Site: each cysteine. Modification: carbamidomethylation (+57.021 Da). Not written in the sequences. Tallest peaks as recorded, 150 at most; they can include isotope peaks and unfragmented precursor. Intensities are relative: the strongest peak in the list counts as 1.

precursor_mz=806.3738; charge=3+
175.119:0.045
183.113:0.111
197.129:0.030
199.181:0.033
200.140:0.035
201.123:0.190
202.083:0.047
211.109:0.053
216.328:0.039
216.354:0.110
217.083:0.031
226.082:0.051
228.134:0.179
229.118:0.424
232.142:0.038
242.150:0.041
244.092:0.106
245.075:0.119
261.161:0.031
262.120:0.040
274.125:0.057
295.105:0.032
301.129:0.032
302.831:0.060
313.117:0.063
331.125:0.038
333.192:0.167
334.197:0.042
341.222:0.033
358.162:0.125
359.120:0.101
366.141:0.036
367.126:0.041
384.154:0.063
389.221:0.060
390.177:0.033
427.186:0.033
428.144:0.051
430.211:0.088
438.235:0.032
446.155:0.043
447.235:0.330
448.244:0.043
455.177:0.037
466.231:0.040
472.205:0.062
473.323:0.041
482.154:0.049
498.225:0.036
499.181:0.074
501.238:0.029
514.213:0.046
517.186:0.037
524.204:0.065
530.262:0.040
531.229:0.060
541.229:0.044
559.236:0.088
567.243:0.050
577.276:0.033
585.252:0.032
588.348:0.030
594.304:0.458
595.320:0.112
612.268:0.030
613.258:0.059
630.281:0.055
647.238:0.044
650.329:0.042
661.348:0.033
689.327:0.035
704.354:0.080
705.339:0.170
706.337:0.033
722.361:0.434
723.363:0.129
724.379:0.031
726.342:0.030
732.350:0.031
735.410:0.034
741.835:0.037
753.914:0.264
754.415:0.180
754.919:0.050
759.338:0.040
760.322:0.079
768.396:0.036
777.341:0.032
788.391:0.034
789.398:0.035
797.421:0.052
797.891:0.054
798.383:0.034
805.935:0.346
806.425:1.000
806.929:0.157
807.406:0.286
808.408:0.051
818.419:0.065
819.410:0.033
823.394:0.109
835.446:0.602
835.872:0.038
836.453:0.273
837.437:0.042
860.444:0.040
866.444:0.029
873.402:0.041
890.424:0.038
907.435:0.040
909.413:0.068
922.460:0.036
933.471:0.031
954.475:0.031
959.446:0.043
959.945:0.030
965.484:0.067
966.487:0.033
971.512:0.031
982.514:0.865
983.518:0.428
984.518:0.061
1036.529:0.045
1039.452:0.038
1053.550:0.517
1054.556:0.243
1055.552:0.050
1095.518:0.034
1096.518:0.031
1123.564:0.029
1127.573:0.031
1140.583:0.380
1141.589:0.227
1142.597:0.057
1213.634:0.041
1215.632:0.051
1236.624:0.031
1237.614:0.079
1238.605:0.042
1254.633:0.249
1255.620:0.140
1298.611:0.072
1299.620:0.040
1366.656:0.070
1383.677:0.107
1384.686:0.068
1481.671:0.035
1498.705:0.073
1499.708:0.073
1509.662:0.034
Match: VQLCVFDEQGDEDFFDLKGR
Match probability: 90%
Monoisotopic mass: 2416.1005 Da; Error: -0.4 ppm; Bonds covered: 10 of 19; From protein: Protein diaphanous homolog 1 (Diaph1, O08808); Protein positions: 351-370; Organism: Mus musculus; Neutral mass: 2416.100 Da
Fragment assignments: 175.119 y1, 232.142 y2, 473.323 y4, 588.348 y5, 735.410 y6, 1298.611 y11, 835.872 y14^2, 909.413 y15^2, 1095.518 y18^2, 228.134 b2, 341.222 b3, 211.109 b2-17, 200.140 a2, 1299.620 y11+i

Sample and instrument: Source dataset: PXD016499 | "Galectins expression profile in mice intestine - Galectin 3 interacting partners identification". The material is from Mus musculus. Jejunum enterocyte lysates (Triton X-100/NP40); lactose-agarose pull-down with on-bead trypsin/LysC digestion, or Gal3-His Ni-NTA pull-down, SDS-PAGE band, in-gel digestion, StageTip desalting; nanoLC-MS/MS on Q Exactive HF-X or Orbitrap Fusion. The protein sample was treated with trypsin for digestion. Peptide fragmentation: HCD.